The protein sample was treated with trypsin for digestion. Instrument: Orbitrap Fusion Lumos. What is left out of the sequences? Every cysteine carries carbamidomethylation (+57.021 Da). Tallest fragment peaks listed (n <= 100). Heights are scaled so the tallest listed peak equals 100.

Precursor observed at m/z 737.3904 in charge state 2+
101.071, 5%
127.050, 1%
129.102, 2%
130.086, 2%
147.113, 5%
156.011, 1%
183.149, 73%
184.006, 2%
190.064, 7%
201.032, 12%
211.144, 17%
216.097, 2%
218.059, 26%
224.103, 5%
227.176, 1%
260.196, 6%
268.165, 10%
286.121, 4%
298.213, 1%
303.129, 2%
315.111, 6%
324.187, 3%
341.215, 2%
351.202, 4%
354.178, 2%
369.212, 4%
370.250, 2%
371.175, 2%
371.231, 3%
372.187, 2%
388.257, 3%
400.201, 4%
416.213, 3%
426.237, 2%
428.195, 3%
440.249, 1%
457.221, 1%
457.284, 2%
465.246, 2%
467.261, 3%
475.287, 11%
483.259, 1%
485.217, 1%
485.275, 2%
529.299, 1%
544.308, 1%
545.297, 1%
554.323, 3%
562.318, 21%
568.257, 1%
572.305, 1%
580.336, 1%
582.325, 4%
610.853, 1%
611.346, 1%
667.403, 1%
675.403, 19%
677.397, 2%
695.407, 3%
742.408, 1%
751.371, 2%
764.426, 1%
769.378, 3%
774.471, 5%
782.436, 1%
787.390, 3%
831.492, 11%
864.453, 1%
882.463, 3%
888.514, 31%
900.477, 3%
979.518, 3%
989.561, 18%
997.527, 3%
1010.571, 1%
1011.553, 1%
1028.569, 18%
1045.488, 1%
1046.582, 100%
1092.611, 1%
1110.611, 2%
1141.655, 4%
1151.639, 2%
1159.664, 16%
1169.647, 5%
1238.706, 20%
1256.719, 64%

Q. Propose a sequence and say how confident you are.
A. GCPIGTGGVLSSQIK
Match probability: 99%

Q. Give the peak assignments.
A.
147.113 → y1
260.196 → y2
388.257 → y3
475.287 → y4
562.318 → y5
675.403 → y6
774.471 → y7
831.492 → y8
888.514 → y9
989.561 → y10
1046.582 → y11
1159.664 → y12
580.336 → y12^2
1256.719 → y13
218.059 → b2
315.111 → b3
428.195 → b4
485.217 → b5
129.102 → y1-H2O
130.086 → y1-NH3
371.231 → y3-NH3
544.308 → y5-H2O
545.297 → y5-NH3
1028.569 → y11-H2O
1141.655 → y12-H2O
1238.706 → y13-H2O
568.257 → b6-H2O
190.064 → a2
400.201 → a4
457.221 → a5
183.149 → internal PI-CO
211.144 → internal PI
216.097 → internal SQ
268.165 → internal PIG
303.129 → internal SSQ
369.212 → internal PIGT
371.175 → internal CPI
416.213 → internal LSSQ
426.237 → internal PIGTG
483.259 → internal PIGTGG
101.071 → Q immonium

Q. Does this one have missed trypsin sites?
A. Missed cleavages: none.

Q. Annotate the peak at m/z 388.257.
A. For m/z 388.257, the assignment is y3: the last 3 residues (QIK), charge 1+.